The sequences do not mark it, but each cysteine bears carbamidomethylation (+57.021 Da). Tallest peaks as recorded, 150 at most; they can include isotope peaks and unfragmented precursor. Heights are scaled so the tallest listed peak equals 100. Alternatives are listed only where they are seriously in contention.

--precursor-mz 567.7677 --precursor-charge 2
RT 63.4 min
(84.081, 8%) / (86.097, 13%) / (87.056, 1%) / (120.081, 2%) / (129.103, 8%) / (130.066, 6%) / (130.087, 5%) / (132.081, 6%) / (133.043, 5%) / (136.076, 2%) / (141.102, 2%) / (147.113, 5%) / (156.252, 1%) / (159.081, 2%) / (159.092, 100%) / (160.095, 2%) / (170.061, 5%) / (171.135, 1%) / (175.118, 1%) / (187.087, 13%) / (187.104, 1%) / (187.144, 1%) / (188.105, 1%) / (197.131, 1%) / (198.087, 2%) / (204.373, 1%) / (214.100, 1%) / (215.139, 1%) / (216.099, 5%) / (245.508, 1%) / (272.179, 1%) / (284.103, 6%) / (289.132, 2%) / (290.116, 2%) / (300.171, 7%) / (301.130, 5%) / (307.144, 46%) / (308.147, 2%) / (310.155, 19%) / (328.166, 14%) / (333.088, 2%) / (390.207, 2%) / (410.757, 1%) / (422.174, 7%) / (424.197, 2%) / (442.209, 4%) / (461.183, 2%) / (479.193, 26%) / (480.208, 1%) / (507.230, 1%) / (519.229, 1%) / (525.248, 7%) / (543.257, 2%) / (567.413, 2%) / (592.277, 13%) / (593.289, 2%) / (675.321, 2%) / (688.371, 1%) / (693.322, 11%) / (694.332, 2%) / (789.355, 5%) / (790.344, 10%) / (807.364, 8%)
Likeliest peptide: (+27.99)-LWNTLGDCK
Assignment confidence: highly likely, 85%
Next best: none close
Chemical formula: C49H75N13O16S
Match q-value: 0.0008
Taxon: Sordaria macrospora
Fragment annotation: 84.08 [Imm-K-NH3] | 86.10 [Imm-L/I] | 87.06 [Imm-N] | 129.10 [y1-H2O] | 130.09 [y1-NH3] | 133.04 [Imm-C(cam)] | 147.11 [y1] | 159.09 [Imm-W] | 160.10 [Imm-W iso1] | 187.14 [TL-CO internal] | 188.11 [NT-CO internal] | 198.09 [NT-H2O internal] | 215.14 [TL internal] | 216.10 [NT internal] | 289.13 [y2-H2O] | 290.12 [y2-NH3] | 300.17 [a2] | 301.13 [WN internal] | 307.14 [y2] | 308.15 [y2 iso1] | 310.16 [b2-H2O] | 328.17 [b2] | 333.09 [GDC internal] | 422.17 [y3] | 424.20 [b3-H2O] | 442.21 [b3] | 461.18 [y4-H2O] | 479.19 [y4] | 525.25 [b4-H2O] | 543.26 [b4] | 592.28 [y5] | 693.32 [y6] | 694.33 [y6 iso1] | 789.36 [y7-H2O] | 790.34 [y7-NH3] | 807.36 [y7]

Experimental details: The sample was sourced from Sordaria macrospora. Experimental condition: genotype: wild type; medium: SWG medium. The digesting enzyme was trypsin. The instrument in this experiment was Q Exactive HF; ions were fragmented by HCD.